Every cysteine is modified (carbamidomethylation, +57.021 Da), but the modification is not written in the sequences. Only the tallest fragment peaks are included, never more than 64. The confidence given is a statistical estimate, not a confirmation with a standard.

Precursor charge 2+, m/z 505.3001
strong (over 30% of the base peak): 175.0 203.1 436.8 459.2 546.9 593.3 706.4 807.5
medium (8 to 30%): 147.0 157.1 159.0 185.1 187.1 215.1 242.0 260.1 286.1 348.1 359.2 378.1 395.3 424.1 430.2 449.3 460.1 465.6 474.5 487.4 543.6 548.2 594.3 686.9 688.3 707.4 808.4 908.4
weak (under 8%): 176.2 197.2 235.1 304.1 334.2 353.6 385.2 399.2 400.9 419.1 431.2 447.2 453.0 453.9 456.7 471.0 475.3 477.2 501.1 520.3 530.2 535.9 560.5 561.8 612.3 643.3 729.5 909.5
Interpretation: TTTLYAVLK
Assignment confidence: secure, 99%
Modifications: none
Elemental formula: C47H80N10O14
Monoisotopic mass: 1008.5855 Da
Intensity explained: 52%
Backbone bonds with an ion: 8 of 8
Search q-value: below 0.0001
Taxon: Filifactor alocis
Measured neutral mass: 1008.586 Da
Matched peaks:
147.0 → y1
175.0 → a2
185.1 → b2-H2O
203.1 → b2
242.0 → y2-H2O
260.1 → y2
286.1 → b3-H2O
304.1 → b3
359.2 → y3
399.2 → b4-H2O
430.2 → y4
593.3 → y5
594.3 → y5 isotope
706.4 → y6
707.4 → y6 isotope
807.5 → y7
808.4 → y7 isotope
908.4 → y8
909.5 → y8 isotope

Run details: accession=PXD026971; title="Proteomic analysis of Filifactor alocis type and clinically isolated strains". The sample was taken from Filifactor alocis. Proteins were digested with trypsin. The instrument in this experiment was Orbitrap Fusion; ions were fragmented by HCD. The fragment scans are low resolution (about ±0.5 m/z).